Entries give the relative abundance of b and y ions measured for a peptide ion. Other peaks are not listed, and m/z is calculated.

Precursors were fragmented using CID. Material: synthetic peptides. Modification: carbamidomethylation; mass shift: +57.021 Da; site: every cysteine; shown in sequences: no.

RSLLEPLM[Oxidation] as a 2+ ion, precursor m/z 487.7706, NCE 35
166.053:0.17 (y1+) | 244.140:0.01 (b2+)
279.137:0.05 (y2+) | 357.224:0.03 (b3+)
376.190:0.99 (y3+) | 405.248:0.05 (b7++)
470.309:0.29 (b4+) | 505.233:0.10 (y4+)
599.351:1.00 (b5+) | 618.317:0.01 (y5+)
696.404:0.02 (b6+) | 731.401:0.03 (y6+)
809.488:0.45 (b7+)

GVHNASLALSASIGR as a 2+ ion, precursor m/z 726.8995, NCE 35
232.140:0.06 (y2+) | 294.156:0.24 (b3+)
345.224:0.12 (y3+) | 375.698:0.03 (b8++)
408.199:0.24 (b4+) | 432.257:0.24 (y4+)
444.269:0.06 (y9++) | 479.236:0.36 (b5+)
487.785:0.06 (y10++) | 503.294:0.33 (y5+)
523.304:0.09 (y11++) | 554.791:0.03 (b12++)
566.268:0.21 (b6+) | 580.325:0.09 (y12++)
590.326:0.79 (y6+) | 639.844:0.15 (b14++)
648.855:1.00 (y13++) | 679.352:0.39 (b7+)
698.389:0.09 (y14++) | 703.410:0.82 (y7+)
750.389:0.36 (b8+) | 774.447:0.85 (y8+)
863.473:0.33 (b9+) | 887.531:0.48 (y9+)
950.505:0.15 (b10+) | 974.563:0.82 (y10+)
1021.543:0.15 (b11+) | 1045.600:0.64 (y11+)
1108.575:0.06 (b12+) | 1159.643:0.48 (y12+)
1221.659:0.06 (b13+) | 1278.680:0.09 (b14+)

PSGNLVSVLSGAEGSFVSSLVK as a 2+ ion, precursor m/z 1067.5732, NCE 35
356.156:0.05 (b4+) | 359.265:0.03 (y3+)
446.297:0.08 (y4+) | 469.241:0.16 (b5+)
533.329:0.14 (y5+) | 568.309:0.34 (b6+)
632.398:0.13 (y6+) | 655.341:0.06 (b7+)
754.409:0.11 (b8+) | 779.466:0.12 (y7+)
833.457:0.02 (y17++) | 866.498:0.12 (y8+)
867.493:0.28 (b9+) | 923.520:0.50 (y9+)
954.525:0.14 (b10+) | 975.531:0.03 (y20++)
1011.547:0.05 (b11+) | 1052.562:0.29 (y10+)
1082.584:0.06 (b12+) | 1123.599:0.21 (y11+)
1180.621:0.78 (y12+) | 1211.627:0.20 (b13+)
1267.653:0.98 (y13+) | 1268.648:0.65 (b14+)
1355.680:0.05 (b15+) | 1380.737:1.00 (y14+)
1479.805:0.21 (y15+) | 1502.749:0.04 (b16+)
1566.837:0.94 (y16+) | 1601.817:0.09 (b17+)
1665.906:0.22 (y17+) | 1688.849:0.05 (b18+)
1775.881:0.04 (b19+) | 1778.990:0.05 (y18+)
1888.965:0.03 (b20+) | 1988.033:0.06 (b21+)

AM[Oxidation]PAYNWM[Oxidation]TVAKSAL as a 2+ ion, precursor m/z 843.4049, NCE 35
387.170:0.02 (b4+) | 418.266:0.04 (y4+)
489.303:0.07 (y5+) | 550.233:0.03 (b5+)
588.372:0.02 (y6+) | 664.276:0.02 (b6+)
685.842:0.01 (y12++) | 689.419:0.04 (y7+)
734.369:1.00 (y13++) | 742.339:0.07 (b13++)
777.858:0.18 (b14++) | 807.886:0.03 (y14++)
997.391:0.02 (b8+) | 1022.534:0.03 (y9+)
1098.438:0.01 (b9+) | 1136.577:0.05 (y10+)
1197.507:0.06 (b10+) | 1268.544:0.05 (b11+)
1299.640:0.04 (y11+) | 1467.730:0.12 (y13+)

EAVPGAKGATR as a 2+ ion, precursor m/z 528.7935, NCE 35
175.119:0.02 (y1+) | 201.087:0.08 (b2+)
300.155:0.03 (b3+) | 330.693:0.02 (y7++)
379.219:1.00 (y8++) | 404.225:0.05 (y4+)
428.754:0.18 (y9++) | 464.272:0.05 (y10++)
603.357:0.01 (y6+) | 660.379:0.04 (y7+)
757.432:0.42 (y8+)

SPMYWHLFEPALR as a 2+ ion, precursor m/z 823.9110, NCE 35
316.133:0.03 (b3+) | 456.293:0.48 (y4+)
458.213:0.01 (b7++) | 479.196:0.07 (b4+)
491.777:0.14 (y8++) | 584.817:0.03 (y9++)
585.336:0.25 (y5+) | 665.275:0.11 (b5+)
666.348:0.36 (y10++) | 732.404:1.00 (y6+)
780.395:0.09 (y12++) | 802.334:0.10 (b6+)
845.488:0.51 (y7+) | 915.418:0.27 (b7+)
982.547:0.74 (y8+) | 1062.487:0.12 (b8+)
1168.626:0.37 (y9+) | 1191.529:0.26 (b9+)
1331.690:0.19 (y10+) | 1462.730:0.02 (y11+)
1472.703:0.04 (b12+)